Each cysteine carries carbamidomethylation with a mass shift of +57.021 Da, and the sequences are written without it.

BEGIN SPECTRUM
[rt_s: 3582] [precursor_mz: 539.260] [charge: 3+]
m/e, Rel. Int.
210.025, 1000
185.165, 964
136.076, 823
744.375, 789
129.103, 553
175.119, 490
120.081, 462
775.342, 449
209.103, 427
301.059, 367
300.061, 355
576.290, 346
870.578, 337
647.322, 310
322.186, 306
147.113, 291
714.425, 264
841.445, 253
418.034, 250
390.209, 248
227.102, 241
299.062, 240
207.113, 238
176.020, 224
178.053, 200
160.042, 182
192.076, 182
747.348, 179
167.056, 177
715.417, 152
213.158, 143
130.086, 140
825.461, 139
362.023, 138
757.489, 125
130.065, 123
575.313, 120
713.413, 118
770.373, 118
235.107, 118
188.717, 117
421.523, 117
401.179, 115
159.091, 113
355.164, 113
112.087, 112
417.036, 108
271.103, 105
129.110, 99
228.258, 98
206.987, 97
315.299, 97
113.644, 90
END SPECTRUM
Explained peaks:
immonium R-NH3	112.087
immonium W	159.091
y1	175.119
b3 2+	209.103
y3	390.209
y4	576.290
y5	647.322
y6	744.375
a6	747.348
b6	775.342
y7	841.445
Leading candidate: EMRQTEPPAWSQR
Confidence: 99%
Chemical formula: C68H106N22O22S | Calculated monoisotopic mass: 1614.7573 Da | Explained intensity: 27% | Cleavages seen: 7 of 12 | From protein: A-kinase anchor protein 7-like phosphoesterase domain-containing protein (LtaPh_3207000, A0A640KNW8)

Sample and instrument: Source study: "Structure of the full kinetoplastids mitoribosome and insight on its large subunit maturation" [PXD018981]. The study covers Leishmania tarentolae and Trypanosoma cruzi cruzi. Proteins precipitated in cold ammonium acetate/methanol, digested with trypsin, analysed by nanoLC-MS/MS on a Q Exactive Plus with EASY-nanoLC 1000, label-free. The protease used was trypsin. Fragmentation = HCD.